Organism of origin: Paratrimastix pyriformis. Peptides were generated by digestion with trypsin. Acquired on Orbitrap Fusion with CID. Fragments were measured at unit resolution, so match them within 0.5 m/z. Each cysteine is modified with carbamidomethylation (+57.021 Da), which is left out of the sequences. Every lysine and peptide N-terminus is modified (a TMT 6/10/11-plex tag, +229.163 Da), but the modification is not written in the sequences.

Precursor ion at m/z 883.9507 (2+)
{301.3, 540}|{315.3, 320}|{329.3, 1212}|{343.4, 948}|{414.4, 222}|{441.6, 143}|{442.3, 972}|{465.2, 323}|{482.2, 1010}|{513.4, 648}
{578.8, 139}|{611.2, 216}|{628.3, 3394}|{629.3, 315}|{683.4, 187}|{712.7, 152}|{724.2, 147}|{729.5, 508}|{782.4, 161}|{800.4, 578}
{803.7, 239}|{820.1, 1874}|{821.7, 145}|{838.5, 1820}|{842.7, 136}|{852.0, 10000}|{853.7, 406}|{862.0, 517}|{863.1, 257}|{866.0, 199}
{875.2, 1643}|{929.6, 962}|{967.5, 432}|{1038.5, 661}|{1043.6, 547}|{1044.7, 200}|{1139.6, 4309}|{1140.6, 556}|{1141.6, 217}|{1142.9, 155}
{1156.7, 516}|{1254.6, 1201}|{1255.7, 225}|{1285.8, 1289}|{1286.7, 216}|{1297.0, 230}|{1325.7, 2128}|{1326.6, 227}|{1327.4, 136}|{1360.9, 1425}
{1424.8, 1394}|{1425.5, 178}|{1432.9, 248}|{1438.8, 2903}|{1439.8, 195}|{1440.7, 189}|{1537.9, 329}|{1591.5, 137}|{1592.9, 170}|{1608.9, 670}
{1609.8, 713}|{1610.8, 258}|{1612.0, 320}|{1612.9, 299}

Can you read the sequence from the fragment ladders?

The precursor m/z of 883.9507 at charge 2+ translates to a neutral mass of 1765.887 Da.

y series | from C-terminus | start H2O + H+ (19.018):
y ion 482.2: +463.2 = an unresolved gap
y ion 611.2: +129.0 = E
y ion 838.5: +227.3 = tentatively A + R, or L/I + N, or Q + V, order unknown
y ion 967.5: +129.0 = E
y ion 1038.5: +71.0 = A
y ion 1139.6: +101.1 = T
y ion 1254.6: +115.0 = D
y ion 1325.7: +71.1 = A
y ion 1438.8: +113.1 = L/I
MH+ - last y ion: 328.1 = V with the terminal +229.16

b series, reading in from the N-terminus, initial value a proton (1.007):
b1 329.3: +328.3 = V with the terminal +229.16
b2 442.3: +113.0 = L/I
b3 513.4: +71.1 = A
b5 729.5: +216.1 = tentatively D + T, or E + S, order unknown
b6 800.4: +70.9 = A
b7 929.6: +129.2 = E
b8 1043.6: +114.0 = N
b9 1156.7: +113.1 = L/I
b10 1285.8: +129.1 = E
b11 1432.9: +147.1 = F
The gap from the last b ion to the whole peptide (MH+, less water) is 316.0, which corresponds to tentatively C(+57.02) + R, order unknown

Combined: VLADTAENLEF[316.0 Da]. These steps give only the mass of each gap. Any L could be I.

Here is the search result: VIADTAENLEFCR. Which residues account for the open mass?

The gap of 316.0 is C[Carbamidomethyl]R, calculated 316.132.
The whole peptide comes to 1765.887 Da, against 1765.887 measured.

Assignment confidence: high, 99%
Marked peaks: {"301.3": "a(1)", "329.3": "b(1)", "414.4": "a(2)", "442.3": "b(2)", "465.2": "y(3)-NH3", "482.2": "y(3)", "513.4": "b(3)", "611.2": "y(4)", "729.5": "b(5)", "800.4": "b(6)", "838.5": "y(6)", "875.2": "precursor-H2O(2+)", "929.6": "b(7)", "967.5": "y(7)", "1038.5": "y(8)", "1043.6": "b(8)", "1044.7": "b(8) M+1", "1139.6": "y(9)", "1140.6": "y(9) M+1", "1156.7": "b(9)", "1254.6": "y(10)", "1255.7": "y(10) M+1", "1285.8": "b(10)", "1286.7": "b(10) M+1", "1325.7": "y(11)", "1326.6": "y(11) M+1", "1432.9": "b(11)", "1438.8": "y(12)", "1439.8": "y(12) M+1"}